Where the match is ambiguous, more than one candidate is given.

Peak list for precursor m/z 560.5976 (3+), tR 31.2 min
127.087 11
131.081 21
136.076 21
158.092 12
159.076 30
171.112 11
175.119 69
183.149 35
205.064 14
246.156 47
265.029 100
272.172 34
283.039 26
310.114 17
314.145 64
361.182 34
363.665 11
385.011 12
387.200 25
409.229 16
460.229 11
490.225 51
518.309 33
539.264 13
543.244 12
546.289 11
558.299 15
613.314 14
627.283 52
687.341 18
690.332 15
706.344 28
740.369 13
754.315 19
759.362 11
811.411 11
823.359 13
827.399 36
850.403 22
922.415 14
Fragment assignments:
mz,ion
175.119,y1+
314.145,y5++
627.283,y5+
490.225,y4+
827.399,y7+
361.182,y3+
754.315,b7+
205.064,b2+
922.415,b9-H2O+
539.264,p-CH4SO+++
740.369,y6+
158.092,y1-NH3+
460.229,y12+++
Sequence: M[+15.9949]GPHDSLVSLHEGER, 99%
Chemical formula: C69H110N22O25S | Calculated mass: 1678.7733 Da | Cleavages seen: 9 of 14 | Source protein: Uncharacterized protein (PTSG_10041, F2UPC1) | Position in protein: 535-549 | Order not fixed by the main ion series: M1-G2, H4-L7, G13-E14

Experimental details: Digestion protease: trypsin.